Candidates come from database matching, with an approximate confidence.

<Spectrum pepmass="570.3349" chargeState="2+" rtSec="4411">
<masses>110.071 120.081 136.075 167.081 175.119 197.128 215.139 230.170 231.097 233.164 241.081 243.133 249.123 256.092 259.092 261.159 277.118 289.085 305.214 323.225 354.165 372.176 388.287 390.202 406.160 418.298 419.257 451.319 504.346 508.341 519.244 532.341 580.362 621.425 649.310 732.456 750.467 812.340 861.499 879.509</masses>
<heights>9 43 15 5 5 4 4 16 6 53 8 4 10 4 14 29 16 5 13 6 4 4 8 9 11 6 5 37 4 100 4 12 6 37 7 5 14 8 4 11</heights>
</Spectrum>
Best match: LFEELGK[TMTpro]
P(correct): 0.98
Mods: a TMTpro tag on K7; Precursor mass error: -0.5 ppm; Cleavages seen: 5 of 6; Measured neutral mass: 1138.655 Da; Stretches of unproven order: L1-F2
Peak annotations:
120.081 immonium F
215.139 internal-EL-CO
231.097 internal-EE-CO
233.164 a(2)
241.081 internal-EE-H2O
243.133 internal-EL
249.123 internal-FE-CO
259.092 internal-EE
261.159 b(2)
277.118 internal-FE
305.214 intact tag
354.165 internal-EEL-H2O
372.176 internal-EEL
390.202 b(3)
406.160 internal-FEE
451.319 y(1)
508.341 y(2)
519.244 b(4)
621.425 y(3)
732.456 y(4)-H2O
750.467 y(4)
861.499 y(5)-H2O
879.509 y(5)

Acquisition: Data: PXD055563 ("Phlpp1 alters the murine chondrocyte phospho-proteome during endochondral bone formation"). The sample was prepared from Mus musculus. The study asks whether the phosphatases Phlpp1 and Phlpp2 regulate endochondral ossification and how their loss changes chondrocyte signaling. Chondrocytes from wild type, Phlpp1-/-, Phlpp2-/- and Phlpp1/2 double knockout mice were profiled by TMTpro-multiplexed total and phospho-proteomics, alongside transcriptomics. Sample details: material: chondrocytes; extract: total protein (unenriched); fraction: 02. The sample was digested using trypsin. What were the spectra measured on? Orbitrap Fusion Lumos.